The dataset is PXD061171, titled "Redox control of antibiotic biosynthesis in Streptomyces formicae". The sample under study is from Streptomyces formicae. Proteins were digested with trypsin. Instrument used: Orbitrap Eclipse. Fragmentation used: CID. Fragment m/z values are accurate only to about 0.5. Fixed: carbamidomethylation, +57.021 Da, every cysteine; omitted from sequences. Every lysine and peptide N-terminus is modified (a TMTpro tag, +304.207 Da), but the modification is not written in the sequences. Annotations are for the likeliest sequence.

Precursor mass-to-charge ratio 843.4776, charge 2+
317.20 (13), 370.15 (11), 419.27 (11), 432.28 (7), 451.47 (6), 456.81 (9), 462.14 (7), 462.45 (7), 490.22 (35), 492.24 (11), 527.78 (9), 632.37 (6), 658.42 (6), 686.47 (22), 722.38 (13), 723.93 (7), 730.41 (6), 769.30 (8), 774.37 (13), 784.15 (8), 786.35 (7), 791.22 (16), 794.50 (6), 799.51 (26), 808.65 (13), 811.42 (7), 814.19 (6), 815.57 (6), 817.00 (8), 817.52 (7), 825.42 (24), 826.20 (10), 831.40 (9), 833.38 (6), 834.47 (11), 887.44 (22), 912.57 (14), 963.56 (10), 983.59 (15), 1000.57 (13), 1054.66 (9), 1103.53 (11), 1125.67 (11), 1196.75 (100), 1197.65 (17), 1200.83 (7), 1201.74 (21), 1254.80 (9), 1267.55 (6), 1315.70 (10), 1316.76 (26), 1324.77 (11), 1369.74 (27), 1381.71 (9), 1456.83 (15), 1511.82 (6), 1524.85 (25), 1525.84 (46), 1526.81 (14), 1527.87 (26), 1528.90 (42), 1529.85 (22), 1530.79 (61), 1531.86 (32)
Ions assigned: 317.20 = y3 +AAR, 432.28 = y4 +D, 632.37 = y6 +AE, 774.37 = y8 +AA, 887.44 = y9 +L, 1000.57 = y10 +I, 1196.75 = y12 +PV, 1267.55 = y13 +A, 1324.77 = y14 +G, 419.27 = b2 +GG, 490.22 = b3 +A, 686.47 = b5 +PV, 799.51 = b6 +I, 912.57 = b7 +L, 983.59 = b8 +A, 1054.66 = b9 +A, 1125.67 = b10 +A, 1254.80 = b11 +E, 1369.74 = b12 +D, 1511.82 = b14 +AA, 462.14 = a3, 658.42 = a5, 834.47 = parent-H2O(2+), 1197.65 = y12 M+1
Best hit: GGAPVILAAAEDAAR, 0.99
Mods: only the fixed ones | Monoisotopic mass: 1684.9433 Da | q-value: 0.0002 | Taxon: Streptomyces formicae | Measured neutral mass: 1684.941 Da